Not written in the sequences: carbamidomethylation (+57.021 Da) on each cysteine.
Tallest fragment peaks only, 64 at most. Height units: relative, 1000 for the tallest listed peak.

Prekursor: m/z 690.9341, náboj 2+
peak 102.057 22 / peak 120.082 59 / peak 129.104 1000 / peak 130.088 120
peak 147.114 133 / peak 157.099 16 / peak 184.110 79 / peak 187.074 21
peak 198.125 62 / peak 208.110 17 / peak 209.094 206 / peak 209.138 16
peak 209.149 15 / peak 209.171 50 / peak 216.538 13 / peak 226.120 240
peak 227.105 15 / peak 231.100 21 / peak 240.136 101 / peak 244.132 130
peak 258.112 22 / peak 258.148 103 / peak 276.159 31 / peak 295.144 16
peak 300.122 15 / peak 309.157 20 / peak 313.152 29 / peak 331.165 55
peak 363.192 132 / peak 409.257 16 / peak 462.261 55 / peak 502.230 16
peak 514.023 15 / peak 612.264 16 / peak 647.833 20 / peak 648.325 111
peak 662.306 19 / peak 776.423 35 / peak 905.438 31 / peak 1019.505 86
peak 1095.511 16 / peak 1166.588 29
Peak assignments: no ion series assigned
Leading candidate: unassigned
Observed mass: 1379.854 Da

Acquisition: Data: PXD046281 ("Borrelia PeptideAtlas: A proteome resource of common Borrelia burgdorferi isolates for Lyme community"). Sample: Borreliella burgdorferi.